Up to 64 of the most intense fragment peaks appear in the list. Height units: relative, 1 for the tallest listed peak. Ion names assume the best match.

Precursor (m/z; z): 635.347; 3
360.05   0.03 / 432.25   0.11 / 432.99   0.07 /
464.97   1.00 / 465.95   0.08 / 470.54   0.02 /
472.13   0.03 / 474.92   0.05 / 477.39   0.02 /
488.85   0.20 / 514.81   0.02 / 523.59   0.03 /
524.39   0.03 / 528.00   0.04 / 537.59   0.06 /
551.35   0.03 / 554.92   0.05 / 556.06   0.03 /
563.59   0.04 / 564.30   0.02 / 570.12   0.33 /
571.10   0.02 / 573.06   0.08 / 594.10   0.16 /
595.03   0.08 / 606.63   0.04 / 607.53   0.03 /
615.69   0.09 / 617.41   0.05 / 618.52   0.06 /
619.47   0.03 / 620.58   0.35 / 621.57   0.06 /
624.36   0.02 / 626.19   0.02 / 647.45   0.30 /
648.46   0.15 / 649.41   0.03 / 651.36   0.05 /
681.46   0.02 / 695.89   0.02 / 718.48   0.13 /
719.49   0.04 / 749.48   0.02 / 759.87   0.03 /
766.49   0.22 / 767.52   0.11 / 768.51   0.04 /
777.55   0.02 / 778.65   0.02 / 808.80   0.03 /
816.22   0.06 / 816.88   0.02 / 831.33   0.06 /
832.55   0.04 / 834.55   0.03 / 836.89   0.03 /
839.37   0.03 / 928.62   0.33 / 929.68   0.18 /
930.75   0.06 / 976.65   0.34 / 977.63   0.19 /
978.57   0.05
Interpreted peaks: 647.45 y5, 718.48 y6, 928.62 y8, 464.97 y8++, 570.12 y10++, 766.49 b6, 432.25 b7++, 976.65 b8, 488.85 b8++, 594.10 b10++, 749.48 b6-NH3, 620.58 b11-H2O++, 648.46 y5 iso1, 719.49 y6 iso1, 767.52 b6 iso1, 929.68 y8 iso1, 977.63 b8 iso1
Peptide: RDFFSLPLPLAPEFVR
Confidence: fairly confident
Other possibilities: none close
Modifications: none; Calculated mass: 1903.0356 Da; Share of listed intensity explained: 69%; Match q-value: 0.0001; From protein: BMP/retinoic acid-inducible neural-specific protein 2 (Brinp2, Q6DFY8); Position in protein: 105-120; Taxon: Mus musculus

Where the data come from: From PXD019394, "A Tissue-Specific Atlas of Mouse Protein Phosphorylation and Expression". Organism: Mus musculus. Conditions of this sample: run type: fraction series; material: brain; extract: whole proteome, in-gel tryptic digest; fraction: 5. Enzymatic digestion was performed using trypsin. The measurements used LTQ Orbitrap as the mass spectrometer and CID for fragmentation. Fragment tolerance: 0.5 m/z.